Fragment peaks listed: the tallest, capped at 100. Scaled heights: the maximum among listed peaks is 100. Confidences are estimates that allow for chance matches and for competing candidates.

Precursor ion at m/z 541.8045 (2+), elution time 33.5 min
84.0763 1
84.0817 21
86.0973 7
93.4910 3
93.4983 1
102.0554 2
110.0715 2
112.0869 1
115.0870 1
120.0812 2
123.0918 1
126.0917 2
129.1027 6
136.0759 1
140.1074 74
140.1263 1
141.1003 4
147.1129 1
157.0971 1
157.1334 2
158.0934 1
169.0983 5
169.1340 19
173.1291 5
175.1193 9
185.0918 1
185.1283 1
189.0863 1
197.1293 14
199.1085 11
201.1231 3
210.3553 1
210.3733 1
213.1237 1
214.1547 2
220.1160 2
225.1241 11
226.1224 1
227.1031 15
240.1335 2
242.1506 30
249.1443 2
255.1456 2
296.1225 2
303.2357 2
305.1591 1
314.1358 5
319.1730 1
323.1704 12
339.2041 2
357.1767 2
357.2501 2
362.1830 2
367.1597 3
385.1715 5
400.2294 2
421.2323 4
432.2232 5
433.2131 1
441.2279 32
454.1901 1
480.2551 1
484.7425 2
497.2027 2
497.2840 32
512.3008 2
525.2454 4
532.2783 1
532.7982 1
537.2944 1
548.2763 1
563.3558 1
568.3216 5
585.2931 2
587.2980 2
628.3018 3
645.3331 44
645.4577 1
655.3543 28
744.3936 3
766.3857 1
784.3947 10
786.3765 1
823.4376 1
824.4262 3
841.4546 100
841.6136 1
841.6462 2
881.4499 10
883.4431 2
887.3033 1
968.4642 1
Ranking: {"GK(prop)PVPTQGSR": "90%"}
PTMs: propionylation on K2
Calculated monoisotopic mass: 1081.5880 Da
Measured neutral mass: 1081.594 Da
Order not shown by the fragments: G1-K2, T6-Q7, G8-S9
Annotation: 175.1193 y1 | 319.1730 y3 | 548.2763 y5 | 645.3331 y6 | 323.1704 y6²⁺ | 841.4546 y8 | 421.2323 y8²⁺ | 242.1506 b2 | 339.2041 b3 | 158.0934 y1-NH3 | 628.3018 y6-NH3 | 823.4376 y8-H2O | 824.4262 y8-NH3 | 225.1241 b2-NH3 | 214.1547 a2 | 532.7982 p-H2O²⁺ | 112.0869 imm R-NH3

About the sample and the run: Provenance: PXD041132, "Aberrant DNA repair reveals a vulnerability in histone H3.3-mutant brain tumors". Source organism: Homo sapiens. Sample details: strain: U2OS; material: cells (histone gel bands from total extract). The protein sample was treated with trypsin for digestion. How were the spectra acquired? On Q Exactive HF, using HCD.